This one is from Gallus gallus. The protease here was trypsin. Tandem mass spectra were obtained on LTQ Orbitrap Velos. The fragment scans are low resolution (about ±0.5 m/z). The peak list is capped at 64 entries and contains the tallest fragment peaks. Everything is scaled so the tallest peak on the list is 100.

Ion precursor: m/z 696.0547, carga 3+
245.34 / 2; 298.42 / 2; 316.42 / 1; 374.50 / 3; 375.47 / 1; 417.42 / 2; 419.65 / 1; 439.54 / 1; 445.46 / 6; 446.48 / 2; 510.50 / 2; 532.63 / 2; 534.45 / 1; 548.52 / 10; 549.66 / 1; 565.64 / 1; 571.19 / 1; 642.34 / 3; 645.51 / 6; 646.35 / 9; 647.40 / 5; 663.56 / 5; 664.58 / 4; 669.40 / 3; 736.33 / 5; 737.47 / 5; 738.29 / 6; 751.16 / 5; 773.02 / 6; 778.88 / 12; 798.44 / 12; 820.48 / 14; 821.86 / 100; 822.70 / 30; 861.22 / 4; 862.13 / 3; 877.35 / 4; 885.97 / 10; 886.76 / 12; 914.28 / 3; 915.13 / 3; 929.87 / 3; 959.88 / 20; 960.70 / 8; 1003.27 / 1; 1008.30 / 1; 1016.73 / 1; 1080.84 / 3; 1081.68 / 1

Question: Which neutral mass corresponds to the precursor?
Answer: From (m/z − 1.00728) × 3 we get 2085.142 Da.

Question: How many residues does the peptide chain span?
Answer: The peptide is 18 residues long.

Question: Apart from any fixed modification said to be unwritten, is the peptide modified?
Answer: Nope.

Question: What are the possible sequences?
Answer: APFEPAALPELLPVFYRR
Probability: 99%

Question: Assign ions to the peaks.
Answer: {"821.86": "y14++", "959.88": "y16++", "820.48": "y6-NH3", "885.97": "y15++", "645.51": "y10++", "773.02": "y13++"}

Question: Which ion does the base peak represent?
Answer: m/z 821.86: y14++, the last 14 residues (PAALPELLPVFYRR), charge 2+.

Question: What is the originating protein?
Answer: DNA primase (PRIM1, A0A8V1A9G5), residues 2 to 19.